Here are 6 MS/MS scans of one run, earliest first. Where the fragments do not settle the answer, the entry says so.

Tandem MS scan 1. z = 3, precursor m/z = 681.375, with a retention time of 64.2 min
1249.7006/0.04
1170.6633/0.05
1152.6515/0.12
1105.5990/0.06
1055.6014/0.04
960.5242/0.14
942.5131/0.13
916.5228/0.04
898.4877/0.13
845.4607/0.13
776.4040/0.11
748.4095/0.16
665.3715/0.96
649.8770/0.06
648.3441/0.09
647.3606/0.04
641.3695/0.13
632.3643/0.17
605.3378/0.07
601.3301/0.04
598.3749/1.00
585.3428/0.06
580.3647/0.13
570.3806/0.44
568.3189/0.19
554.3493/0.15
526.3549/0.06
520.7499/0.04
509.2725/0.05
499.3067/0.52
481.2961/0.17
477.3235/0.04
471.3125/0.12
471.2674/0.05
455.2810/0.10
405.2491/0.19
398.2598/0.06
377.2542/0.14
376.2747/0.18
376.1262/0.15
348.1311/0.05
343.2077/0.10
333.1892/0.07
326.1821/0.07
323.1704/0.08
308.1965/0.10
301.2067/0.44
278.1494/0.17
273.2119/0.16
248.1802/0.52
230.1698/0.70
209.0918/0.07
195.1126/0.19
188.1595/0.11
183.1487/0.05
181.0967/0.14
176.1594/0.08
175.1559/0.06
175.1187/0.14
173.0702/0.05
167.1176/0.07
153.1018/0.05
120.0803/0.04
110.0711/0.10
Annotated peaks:
* 175.1187 = y1 +R
* 343.2077 = y3 +PA
* 471.2674 = y4 +Q
* 568.3189 = y5 +P
* 665.3715 = y6 +P
* 333.1892 = y6^2
* 520.7499 = y9^2 +PPT(ph)
* 301.2067 = b1 +(tmt)-A
* 398.2598 = b2 +P
* 499.3067 = b3 +T
* 598.3749 = b4 +V
* 326.1821 = y3-NH3
* 648.3441 = y6-NH3
* 748.4095 = y7-H3PO4
* 845.4607 = y8-H3PO4
* 942.5131 = y9-H3PO4
* 1055.6014 = y10-H3PO4
* 1152.6515 = y11-H3PO4
* 1249.7006 = y12-H3PO4
* 481.2961 = b3-H2O
* 580.3647 = b4-H2O
* 273.2119 = a1
* 471.3125 = a3
* 570.3806 = a4
* 167.1176 = int PP-CO
* 195.1126 = int PP
* 308.1965 = int PPL
* 323.1704 = int PPQ
* 376.1262 = int PPT(ph)
* 405.2491 = int PPPL
* 230.1698 = intact tag
Rank 1: (tmt)-APTVPPPLPPT(ph)PPQPAR
Match probability: 99%
Competing matches: none

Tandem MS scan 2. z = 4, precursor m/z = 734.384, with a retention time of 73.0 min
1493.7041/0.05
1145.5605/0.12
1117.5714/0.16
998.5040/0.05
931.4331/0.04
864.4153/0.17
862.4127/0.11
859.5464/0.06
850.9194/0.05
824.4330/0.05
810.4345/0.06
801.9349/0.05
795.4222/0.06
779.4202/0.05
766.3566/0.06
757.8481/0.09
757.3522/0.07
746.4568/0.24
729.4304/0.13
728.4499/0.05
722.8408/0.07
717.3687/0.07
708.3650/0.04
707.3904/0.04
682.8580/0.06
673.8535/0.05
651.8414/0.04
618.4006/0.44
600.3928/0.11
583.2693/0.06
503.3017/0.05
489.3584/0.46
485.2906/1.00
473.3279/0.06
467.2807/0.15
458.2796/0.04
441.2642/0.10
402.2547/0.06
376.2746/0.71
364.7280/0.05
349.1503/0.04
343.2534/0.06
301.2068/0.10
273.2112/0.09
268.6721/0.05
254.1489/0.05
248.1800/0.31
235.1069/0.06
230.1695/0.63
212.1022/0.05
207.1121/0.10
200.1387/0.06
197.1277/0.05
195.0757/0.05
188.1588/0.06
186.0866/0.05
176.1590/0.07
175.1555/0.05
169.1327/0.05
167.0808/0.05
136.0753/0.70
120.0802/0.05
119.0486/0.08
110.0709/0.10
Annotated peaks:
* 376.2746 = y1 +K(tmt)
* 489.3584 = y2 +L
* 618.4006 = y3 +E
* 746.4568 = y4 +Q
* 859.5464 = y5 +L
* 301.2068 = b1 +(tmt)-A
* 402.2547 = b2 +T
* 583.2693 = b3 +T(ph)
* 722.8408 = b11^2
* 766.3566 = b12^2 +S
* 864.4153 = b14^2 +PV
* 600.3928 = y3-H2O
* 728.4499 = y4-H2O
* 729.4304 = y4-NH3
* 364.7280 = y4-H2O^2
* 485.2906 = b3-H3PO4
* 673.8535 = b11-H3PO4^2
* 717.3687 = b12-H3PO4^2
* 757.3522 = b12-H2O^2
* 757.8481 = b12-NH3^2
* 273.2112 = a1
* 169.1327 = int PV-CO
* 186.0866 = int QG
* 197.1277 = int PV
* 207.1121 = int YA-CO
* 212.1022 = int PN
* 235.1069 = int YA
* 349.1503 = int YAN
* 136.0753 = imm Y
* 230.1695 = intact tag
Rank 1: (tmt)-ATT(ph)PPNQGRPDSPVYANLQELK(tmt)
Match probability: 80%
Competing matches: (tmt)-ATTPPNQGRPDS(ph)PVYANLQELK(tmt) (15%)
These differ only in where the modification sits.

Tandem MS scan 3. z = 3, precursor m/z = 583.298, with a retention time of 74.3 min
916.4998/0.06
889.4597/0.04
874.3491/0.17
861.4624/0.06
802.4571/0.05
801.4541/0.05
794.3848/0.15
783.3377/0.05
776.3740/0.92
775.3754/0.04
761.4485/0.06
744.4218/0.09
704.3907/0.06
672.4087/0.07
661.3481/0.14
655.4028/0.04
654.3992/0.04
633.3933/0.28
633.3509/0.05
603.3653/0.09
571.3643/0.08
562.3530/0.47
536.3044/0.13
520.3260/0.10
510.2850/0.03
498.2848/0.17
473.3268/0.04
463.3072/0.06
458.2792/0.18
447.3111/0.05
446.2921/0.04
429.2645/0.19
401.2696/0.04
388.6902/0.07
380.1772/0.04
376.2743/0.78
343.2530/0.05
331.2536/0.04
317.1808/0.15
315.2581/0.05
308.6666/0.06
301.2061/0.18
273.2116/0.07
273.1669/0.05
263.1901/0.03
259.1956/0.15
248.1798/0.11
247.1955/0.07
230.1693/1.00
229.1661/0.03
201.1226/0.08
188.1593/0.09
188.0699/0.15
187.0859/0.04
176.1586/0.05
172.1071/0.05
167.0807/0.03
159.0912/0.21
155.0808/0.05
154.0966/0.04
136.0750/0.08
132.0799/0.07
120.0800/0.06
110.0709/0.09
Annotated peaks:
* 376.2743 = y1 +K(tmt)
* 562.3530 = y2 +W
* 633.3933 = y3 +A
* 761.4485 = y4 +Q
* 301.2061 = b1 +(tmt)-A
* 429.2645 = b2 +Q
* 874.3491 = b5 +S(ph)YD
* 273.1669 = y2-NH3^2
* 744.4218 = y4-NH3
* 498.2848 = b3-H3PO4
* 661.3481 = b4-H3PO4
* 776.3740 = b5-H3PO4
* 889.4597 = b6-H3PO4
* 273.2116 = a1
* 401.2696 = a2
* 136.0750 = imm Y
* 159.0912 = imm W
* 230.1693 = intact tag
Rank 1: (tmt)-AQS(ph)YDIQAWK(tmt)
Match probability: 99%
Competing matches: none

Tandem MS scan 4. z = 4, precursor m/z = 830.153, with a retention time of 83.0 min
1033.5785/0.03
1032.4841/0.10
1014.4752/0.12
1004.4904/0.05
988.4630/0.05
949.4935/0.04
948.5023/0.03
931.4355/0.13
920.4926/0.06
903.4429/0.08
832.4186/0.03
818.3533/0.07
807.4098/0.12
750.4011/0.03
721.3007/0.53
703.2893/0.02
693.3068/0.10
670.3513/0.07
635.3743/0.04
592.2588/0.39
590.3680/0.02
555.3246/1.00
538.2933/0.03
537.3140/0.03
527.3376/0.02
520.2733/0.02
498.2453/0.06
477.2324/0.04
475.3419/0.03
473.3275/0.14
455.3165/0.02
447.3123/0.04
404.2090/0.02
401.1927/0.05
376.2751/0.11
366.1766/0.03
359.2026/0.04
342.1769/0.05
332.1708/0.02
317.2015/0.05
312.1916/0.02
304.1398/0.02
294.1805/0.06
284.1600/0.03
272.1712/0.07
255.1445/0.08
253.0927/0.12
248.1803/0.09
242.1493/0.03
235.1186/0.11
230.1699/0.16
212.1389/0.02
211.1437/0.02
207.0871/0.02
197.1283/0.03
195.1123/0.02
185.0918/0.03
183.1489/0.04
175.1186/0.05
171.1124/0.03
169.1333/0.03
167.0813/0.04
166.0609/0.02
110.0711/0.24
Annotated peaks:
* 175.1186 = y1 +R
* 272.1712 = y2 +P
* 359.2026 = y3 +S
* 555.3246 = y5 +PV
* 670.3513 = y6 +D
* 807.4098 = y7 +H
* 404.2090 = y7^2
* 920.4926 = y8 +I
* 1033.5785 = y9 +L
* 317.2015 = b1 +(tmt)-S
* 477.2324 = b2 +C(cam)
* 592.2588 = b3 +D
* 721.3007 = b4 +E
* 818.3533 = b5 +P
* 931.4355 = b6 +L
* 1032.4841 = b7 +T
* 255.1445 = y2-NH3
* 342.1769 = y3-NH3
* 537.3140 = y5-H2O
* 538.2933 = y5-NH3
* 703.2893 = b4-H2O
* 1014.4752 = b7-H2O
* 693.3068 = a4
* 903.4429 = a6
* 1004.4904 = a7
* 167.0813 = int SP-H2O
* 169.1333 = int PV-CO
* 183.1489 = int PL-CO
* 185.0918 = int SP
* 195.1123 = int PP
* 197.1283 = int PV
* 211.1437 = int PL
* 235.1186 = int PH
* 242.1493 = int LQ
* 253.0927 = int HD
* 284.1600 = int PVS
* 294.1805 = int PLT-H2O
* 312.1916 = int PLT
* 332.1708 = int PPH
* 366.1766 = int IHD
* 110.0711 = imm H
* 230.1699 = intact tag
Rank 1: (tmt)-SC(cam)DEPLTPPPHS(ph)PTSMLQLIHDPVSPR
Match probability: 70%
Competing matches: (tmt)-SC(cam)DEPLTPPPHSPTS(ph)MLQLIHDPVSPR (15%); (tmt)-SC(cam)DEPLTPPPHSPT(ph)SMLQLIHDPVSPR (10%)
These differ only in where the modification sits.

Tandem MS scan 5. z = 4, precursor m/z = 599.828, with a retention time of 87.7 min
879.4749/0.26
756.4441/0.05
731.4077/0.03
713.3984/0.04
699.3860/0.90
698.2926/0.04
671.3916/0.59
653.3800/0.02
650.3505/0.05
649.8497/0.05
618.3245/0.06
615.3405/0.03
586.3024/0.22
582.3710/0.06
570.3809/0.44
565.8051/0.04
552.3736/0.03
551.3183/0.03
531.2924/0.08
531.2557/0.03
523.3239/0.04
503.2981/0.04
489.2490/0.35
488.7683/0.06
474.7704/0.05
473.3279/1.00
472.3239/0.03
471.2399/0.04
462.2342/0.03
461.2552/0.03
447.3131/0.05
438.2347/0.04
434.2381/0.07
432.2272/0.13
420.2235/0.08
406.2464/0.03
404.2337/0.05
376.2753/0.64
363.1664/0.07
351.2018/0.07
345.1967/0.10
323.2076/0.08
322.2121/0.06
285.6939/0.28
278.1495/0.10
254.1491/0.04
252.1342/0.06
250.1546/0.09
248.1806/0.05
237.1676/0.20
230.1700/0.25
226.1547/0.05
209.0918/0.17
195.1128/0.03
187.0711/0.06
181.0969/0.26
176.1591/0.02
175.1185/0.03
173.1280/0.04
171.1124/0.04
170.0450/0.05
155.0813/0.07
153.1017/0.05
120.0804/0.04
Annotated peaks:
* 376.2753 = y1 +K(tmt)
* 473.3279 = y2 +P
* 237.1676 = y2^2
* 570.3809 = y3 +P
* 285.6939 = y3^2
* 756.4441 = y5 +GE
* 345.1967 = b1 +(tmt)-D
* 432.2272 = b2 +S
* 489.2490 = b3 +G
* 586.3024 = b4 +P
* 699.3860 = b5 +L
* 552.3736 = y3-H2O
* 653.3800 = y11-NH3^2
* 471.2399 = b3-H2O
* 879.4749 = b7-H3PO4
* 404.2337 = a2
* 461.2552 = a3
* 671.3916 = a5
* 155.0813 = int GP
* 171.1124 = int LG
* 187.0711 = int GE
* 195.1128 = int PP
* 252.1342 = int PPG
* 254.1491 = int PGV
* 351.2018 = int PPGV
* 438.2347 = int PPGVS
* 551.3183 = int PPGVSL
* 230.1700 = intact tag
Rank 1: (tmt)-DSGPLPT(ph)PPGVSLLGEPPK(tmt)
Match probability: 99%
Competing matches: none

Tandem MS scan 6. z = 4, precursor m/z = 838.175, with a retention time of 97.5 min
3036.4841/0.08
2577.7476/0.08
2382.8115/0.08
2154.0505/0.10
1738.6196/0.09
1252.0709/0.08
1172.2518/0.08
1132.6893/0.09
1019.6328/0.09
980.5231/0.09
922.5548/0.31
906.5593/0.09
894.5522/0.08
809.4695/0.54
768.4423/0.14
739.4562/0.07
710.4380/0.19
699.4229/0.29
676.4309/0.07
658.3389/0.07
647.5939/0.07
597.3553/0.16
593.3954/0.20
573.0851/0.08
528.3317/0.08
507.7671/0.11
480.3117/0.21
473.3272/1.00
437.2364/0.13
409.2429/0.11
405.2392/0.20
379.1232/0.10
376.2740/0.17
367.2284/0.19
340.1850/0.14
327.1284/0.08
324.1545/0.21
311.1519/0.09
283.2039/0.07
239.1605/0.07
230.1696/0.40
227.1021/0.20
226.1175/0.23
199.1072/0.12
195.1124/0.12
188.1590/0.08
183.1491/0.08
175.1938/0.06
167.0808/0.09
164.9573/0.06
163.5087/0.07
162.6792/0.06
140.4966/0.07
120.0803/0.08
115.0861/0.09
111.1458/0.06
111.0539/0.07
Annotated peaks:
* 376.2740 = y1 +K(tmt)
* 473.3272 = y2 +P
* 699.4229 = y4 +PE
* 367.2284 = b1 +(tmt)-H
* 480.3117 = b2 +L
* 593.3954 = b3 +L
* 809.4695 = b5 +TD
* 405.2392 = b5^2
* 922.5548 = b6 +L
* 1132.6893 = b8 +PL
* 768.4423 = y5-H3PO4
* 980.5231 = y7-H3PO4
* 676.4309 = b4-H2O
* 894.5522 = a6
* 195.1124 = int PP
* 199.1072 = int PE-CO
* 227.1021 = int PE
* 324.1545 = int PPE
* 327.1284 = int PGGD
* 340.1850 = int PEL
* 437.2364 = int LPPE
* 230.1696 = intact tag
Rank 1: (tmt)-HLLTDLPLPPELPGGDLS(ph)PPDS(ph)PEPK(tmt)
Match probability: 90%
Competing matches: none

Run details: The sample was sourced from Homo sapiens. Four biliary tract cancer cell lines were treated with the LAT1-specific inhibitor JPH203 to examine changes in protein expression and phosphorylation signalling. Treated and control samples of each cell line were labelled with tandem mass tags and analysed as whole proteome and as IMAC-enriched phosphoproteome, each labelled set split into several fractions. Recorded for this sample: strain: KKU-213; material: biliary tract cancer cells; extract: IMAC phosphopeptide enrichment. The protein sample was treated with trypsin for digestion. The spectra were recorded on Q Exactive.